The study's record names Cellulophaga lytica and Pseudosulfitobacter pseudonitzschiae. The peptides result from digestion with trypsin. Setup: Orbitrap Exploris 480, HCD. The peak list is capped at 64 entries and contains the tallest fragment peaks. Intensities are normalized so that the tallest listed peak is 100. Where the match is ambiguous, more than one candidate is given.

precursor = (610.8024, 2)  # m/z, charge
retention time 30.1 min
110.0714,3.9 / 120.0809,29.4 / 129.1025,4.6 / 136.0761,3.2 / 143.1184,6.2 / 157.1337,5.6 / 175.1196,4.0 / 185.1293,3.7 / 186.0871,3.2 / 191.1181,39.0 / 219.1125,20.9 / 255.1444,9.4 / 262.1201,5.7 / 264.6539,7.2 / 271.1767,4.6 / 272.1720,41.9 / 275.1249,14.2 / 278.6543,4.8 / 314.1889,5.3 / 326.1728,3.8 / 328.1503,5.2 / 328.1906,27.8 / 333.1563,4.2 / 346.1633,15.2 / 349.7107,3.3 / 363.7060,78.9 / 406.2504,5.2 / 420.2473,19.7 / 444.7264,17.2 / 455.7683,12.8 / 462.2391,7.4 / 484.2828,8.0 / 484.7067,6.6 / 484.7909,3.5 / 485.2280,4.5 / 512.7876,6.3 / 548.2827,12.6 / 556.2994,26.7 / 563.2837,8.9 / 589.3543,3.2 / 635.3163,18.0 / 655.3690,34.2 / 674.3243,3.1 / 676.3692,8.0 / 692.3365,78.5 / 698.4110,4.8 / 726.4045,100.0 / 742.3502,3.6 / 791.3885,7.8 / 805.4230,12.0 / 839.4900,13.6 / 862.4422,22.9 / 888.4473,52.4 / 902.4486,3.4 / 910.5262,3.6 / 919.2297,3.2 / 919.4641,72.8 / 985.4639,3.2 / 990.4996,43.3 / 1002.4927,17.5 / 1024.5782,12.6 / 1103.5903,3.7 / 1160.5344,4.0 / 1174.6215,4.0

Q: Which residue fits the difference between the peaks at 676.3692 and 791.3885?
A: Difference 115.0193, in line with aspartate (D) (residue mass 115.0269).

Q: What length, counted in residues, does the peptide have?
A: Residues: 10.

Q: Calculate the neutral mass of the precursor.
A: Result 1219.590 Da; calc: (m/z − 1.00728) × 2.

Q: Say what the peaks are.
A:
| m/z | ion |
|---|---|
| 462.2391 | y3 |
| 563.2837 | y4 |
| 676.3692 | y5 |
| 791.3885 | y6 |
| 888.4473 | y7 |
| 444.7264 | y7(2+) |
| 1002.4927 | y8 |
| 219.1125 | b2 |
| 333.1563 | b3 |
| 129.1025 | y1-H2O |
| 985.4639 | y8-NH3 |
| 742.3502 | b7-NH3 |
| 191.1181 | a2 |
| 326.1728 | internal PDL |
| 120.0809 | immonium F |

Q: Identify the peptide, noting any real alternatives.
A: AFNPDLTWEK
Confidence in the match: 99%
Another precursor seems to contribute: HHAPIVAIAGGLGSFEPR, 3+, precursor 610.33. Ions: y1 175.1196, y2 272.1720, b2 275.1249, b3 346.1633, y4 548.2827, b5 556.2994, y5 635.3163, b6 655.3690, y6 692.3365, b7 726.4045, y7 805.4230, b8 839.4900, y8 862.4422, b9 910.5262, y9 919.4641, y10 990.4996, y11 1103.5903, y12 1174.6215